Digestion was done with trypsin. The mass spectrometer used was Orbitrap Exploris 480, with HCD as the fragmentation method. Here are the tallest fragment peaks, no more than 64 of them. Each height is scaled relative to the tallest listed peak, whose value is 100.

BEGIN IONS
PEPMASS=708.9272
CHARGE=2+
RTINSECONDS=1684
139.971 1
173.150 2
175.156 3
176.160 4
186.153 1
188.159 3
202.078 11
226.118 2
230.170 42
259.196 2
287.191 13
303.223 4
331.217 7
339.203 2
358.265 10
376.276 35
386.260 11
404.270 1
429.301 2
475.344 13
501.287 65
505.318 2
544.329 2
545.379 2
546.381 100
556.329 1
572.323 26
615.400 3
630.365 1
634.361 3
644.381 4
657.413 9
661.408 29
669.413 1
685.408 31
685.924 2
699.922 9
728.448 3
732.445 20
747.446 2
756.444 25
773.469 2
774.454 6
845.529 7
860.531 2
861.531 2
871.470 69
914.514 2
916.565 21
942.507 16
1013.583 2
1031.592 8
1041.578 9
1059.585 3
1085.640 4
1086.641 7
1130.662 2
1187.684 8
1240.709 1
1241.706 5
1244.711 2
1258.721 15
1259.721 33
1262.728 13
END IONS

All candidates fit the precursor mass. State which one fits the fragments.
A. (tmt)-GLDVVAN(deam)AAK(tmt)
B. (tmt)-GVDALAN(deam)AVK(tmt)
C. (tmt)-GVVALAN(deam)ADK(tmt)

B, which is (tmt)-GVDALAN(deam)AVK(tmt).

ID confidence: high
Fragment assignments: [(230.170, "intact tag"), (259.196, "a1"), (287.191, "b1"), (358.265, "a2"), (376.276, "y1"), (386.260, "b2"), (475.344, "y2"), (501.287, "b3"), (544.329, "a4"), (546.381, "y3"), (572.323, "b4"), (644.381, "y4-NH3"), (657.413, "a5"), (661.408, "y4"), (685.408, "b5"), (699.922, "prec-H2O++"), (728.448, "a6"), (732.445, "y5"), (756.444, "b6"), (845.529, "y6"), (871.470, "b7"), (914.514, "a8"), (916.565, "y7"), (942.507, "b8"), (1013.583, "y8-H2O"), (1031.592, "y8"), (1041.578, "b9"), (1130.662, "y9")]